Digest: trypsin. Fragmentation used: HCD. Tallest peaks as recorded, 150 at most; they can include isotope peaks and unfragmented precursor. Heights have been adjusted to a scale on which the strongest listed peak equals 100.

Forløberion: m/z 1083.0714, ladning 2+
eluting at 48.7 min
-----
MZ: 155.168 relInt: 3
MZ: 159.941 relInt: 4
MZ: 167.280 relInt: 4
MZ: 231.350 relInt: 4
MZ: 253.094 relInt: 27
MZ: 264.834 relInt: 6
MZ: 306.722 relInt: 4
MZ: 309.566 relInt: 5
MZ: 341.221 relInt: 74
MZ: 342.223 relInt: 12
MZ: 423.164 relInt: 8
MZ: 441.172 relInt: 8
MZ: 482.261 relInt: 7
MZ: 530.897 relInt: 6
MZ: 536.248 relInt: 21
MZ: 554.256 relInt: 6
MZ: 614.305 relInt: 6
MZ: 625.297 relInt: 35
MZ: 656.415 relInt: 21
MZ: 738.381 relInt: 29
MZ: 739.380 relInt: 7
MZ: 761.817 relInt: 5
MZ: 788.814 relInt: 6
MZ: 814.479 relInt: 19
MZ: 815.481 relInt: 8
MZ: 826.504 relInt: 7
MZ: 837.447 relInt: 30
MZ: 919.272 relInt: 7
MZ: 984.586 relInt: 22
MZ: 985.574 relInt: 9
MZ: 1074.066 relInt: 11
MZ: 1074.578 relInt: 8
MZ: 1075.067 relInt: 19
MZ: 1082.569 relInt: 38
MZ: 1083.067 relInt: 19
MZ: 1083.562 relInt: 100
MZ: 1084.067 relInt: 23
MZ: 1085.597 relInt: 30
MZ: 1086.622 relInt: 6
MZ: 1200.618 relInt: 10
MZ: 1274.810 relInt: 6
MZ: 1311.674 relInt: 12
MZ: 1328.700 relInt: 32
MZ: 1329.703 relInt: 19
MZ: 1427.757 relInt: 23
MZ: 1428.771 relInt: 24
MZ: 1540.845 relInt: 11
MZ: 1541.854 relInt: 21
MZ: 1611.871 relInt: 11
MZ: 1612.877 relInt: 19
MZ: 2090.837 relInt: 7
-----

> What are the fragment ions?
341.221 is internal LVQ, 625.297 is b6, 1328.700 is y13, 837.447 is b8, 1085.597 is y11, 738.381 is b7, 253.094 is b2, 1428.771 is y14 isotope, 1427.757 is y14, 536.248 is b5-H2O, 656.415 is y6, 1083.067 is p++, 1612.877 is y16 isotope, 814.479 is y8, 1329.703 is y13 isotope, 342.223 is internal LVQ isotope, 1311.674 is y13-NH3, 1611.871 is y16, 1074.066 is p-H2O++, 1540.845 is y15, 1200.618 is y12, 423.164 is b4-H2O, 815.481 is y8 isotope, 441.172 is b4, 739.380 is b7 isotope, 554.256 is b5

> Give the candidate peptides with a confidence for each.
DHTSLALVQN(deam)GDVSAPSAILR
Certainty: 99%

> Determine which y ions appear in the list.
y6, y8, y11, y12, y13, y14, y15 and y16.

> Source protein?
Ankyrin repeat domain-containing protein 40 (ANKRD40, Q6AI12), residues 178 to 198.

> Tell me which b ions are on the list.
b2, b4, b5, b6, b7 and b8.

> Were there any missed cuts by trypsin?
No.